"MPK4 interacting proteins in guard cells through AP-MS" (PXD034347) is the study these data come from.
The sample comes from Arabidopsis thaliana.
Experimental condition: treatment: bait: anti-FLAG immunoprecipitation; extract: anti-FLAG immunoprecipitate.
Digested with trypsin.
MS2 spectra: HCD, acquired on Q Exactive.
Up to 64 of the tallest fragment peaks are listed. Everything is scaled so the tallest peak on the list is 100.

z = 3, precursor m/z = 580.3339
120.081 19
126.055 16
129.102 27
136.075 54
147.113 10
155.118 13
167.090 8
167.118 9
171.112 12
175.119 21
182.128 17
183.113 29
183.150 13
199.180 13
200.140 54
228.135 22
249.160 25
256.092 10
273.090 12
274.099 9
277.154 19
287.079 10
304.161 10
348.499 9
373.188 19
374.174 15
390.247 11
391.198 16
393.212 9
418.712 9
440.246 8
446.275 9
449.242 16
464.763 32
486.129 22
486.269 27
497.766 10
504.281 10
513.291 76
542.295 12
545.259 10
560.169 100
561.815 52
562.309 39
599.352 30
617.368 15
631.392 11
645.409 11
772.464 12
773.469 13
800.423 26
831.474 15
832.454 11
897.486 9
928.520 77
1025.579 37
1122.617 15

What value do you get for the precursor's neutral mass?
That works out to 1737.980 Da: (m/z − 1.00728) × 3.

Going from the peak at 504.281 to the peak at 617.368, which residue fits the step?
A gap of 113.087 fits leucine or isoleucine (L/I), residue mass 113.084.

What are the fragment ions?
129.10 [y1-H2O], 136.08 [imm(Y)], 147.11 [y1], 200.14 [a2], 228.14 [b2], 249.16 [internal-YI-CO], 277.15 [internal-YI], 373.19 [b3-H2O], 374.17 [b3-NH3], 390.25 [y3], 391.20 [b3], 464.76 [y8²⁺], 486.27 [b4-H2O], 504.28 [b4], 513.29 [y9²⁺], 561.82 [y10²⁺], 599.35 [b5-H2O], 617.37 [b5], 631.39 [y5], 831.47 [y7], 928.52 [y8], 1025.58 [y9], 1122.62 [y10]

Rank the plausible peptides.
QVYILPPPAEQLSRK [near certain]

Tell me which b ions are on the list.
b2, b3, b4 and b5.

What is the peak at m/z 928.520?
m/z: 928.520 | Ion: y8 | Description: the last 8 residues (PAEQLSRK), charge 1+

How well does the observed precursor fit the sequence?
Referenced to the computed m/z of 580.3332, the error is +1.2 ppm.